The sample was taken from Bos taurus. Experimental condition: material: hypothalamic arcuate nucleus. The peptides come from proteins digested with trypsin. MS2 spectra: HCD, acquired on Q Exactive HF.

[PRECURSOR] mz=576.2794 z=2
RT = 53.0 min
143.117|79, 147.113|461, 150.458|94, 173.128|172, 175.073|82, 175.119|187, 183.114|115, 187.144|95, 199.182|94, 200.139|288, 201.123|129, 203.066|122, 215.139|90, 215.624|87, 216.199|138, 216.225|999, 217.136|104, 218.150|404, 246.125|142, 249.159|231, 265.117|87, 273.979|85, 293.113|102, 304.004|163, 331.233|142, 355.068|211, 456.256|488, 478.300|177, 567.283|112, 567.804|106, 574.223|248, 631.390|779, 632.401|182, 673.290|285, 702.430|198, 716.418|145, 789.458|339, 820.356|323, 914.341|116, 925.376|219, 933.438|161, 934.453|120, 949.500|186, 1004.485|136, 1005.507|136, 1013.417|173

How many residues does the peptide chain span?
Length: 10 residues.

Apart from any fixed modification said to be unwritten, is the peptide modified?
Yes. Modification(s): carbamidomethylation on C3.

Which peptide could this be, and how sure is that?
SDC(cam)SAPVFIR
How sure: confident

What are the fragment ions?
175.07 (a2) | 175.12 (y1) | 203.07 (b2) | 567.28 (parent-H2O²⁺) | 631.39 (y5) | 702.43 (y6) | 789.46 (y7) | 949.50 (y8)